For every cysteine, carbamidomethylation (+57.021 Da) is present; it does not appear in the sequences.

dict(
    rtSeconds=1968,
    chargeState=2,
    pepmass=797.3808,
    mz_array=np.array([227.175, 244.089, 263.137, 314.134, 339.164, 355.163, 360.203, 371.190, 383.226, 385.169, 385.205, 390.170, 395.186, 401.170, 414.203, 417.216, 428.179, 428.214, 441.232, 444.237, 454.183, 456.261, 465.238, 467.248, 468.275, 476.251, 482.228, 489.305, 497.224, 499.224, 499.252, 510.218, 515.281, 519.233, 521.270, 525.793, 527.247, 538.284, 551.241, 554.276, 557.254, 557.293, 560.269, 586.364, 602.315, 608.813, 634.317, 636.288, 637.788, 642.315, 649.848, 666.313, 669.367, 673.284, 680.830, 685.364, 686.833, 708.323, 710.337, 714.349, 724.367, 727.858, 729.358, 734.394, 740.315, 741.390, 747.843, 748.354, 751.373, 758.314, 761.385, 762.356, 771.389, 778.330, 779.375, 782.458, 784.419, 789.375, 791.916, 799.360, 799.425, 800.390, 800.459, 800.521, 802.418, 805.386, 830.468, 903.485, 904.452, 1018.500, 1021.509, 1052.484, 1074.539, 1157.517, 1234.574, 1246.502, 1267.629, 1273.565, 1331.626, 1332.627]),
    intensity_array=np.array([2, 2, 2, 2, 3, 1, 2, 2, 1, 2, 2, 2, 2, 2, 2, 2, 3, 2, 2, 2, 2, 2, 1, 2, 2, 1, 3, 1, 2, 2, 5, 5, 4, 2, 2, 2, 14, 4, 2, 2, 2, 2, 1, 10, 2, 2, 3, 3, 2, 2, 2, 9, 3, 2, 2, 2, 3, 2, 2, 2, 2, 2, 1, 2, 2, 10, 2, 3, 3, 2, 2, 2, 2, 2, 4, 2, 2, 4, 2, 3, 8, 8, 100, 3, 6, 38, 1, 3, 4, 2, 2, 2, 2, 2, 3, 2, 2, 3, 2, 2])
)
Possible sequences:
1. VYPSENVPGVTEM[+15.9949]R | 0.99
Formula: C68H108N18O24S
Share of listed intensity explained: 22%
Backbone bonds with an ion: 7 of 13
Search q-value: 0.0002
Ion assignments:
m/z 805.386: y7
m/z 741.390: y7-CH4SO
m/z 666.313: y12++
m/z 904.452: y8
m/z 789.375: b7
m/z 634.317: y12-CH4SO++
m/z 1234.574: y11
m/z 1332.627: y12 isotope
m/z 747.843: y13++
m/z 1331.626: y12
m/z 673.284: b6-NH3
m/z 1267.629: y12-CH4SO
m/z 1018.500: y9
m/z 761.385: a7
m/z 263.137: b2
m/z 708.323: y6

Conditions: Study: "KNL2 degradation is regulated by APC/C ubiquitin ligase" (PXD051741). organism=Arabidopsis thaliana. Experimental condition: extract: IgG bead affinity purification, in-gel tryptic digest. Digestion was done with trypsin. The instrument used was maXis.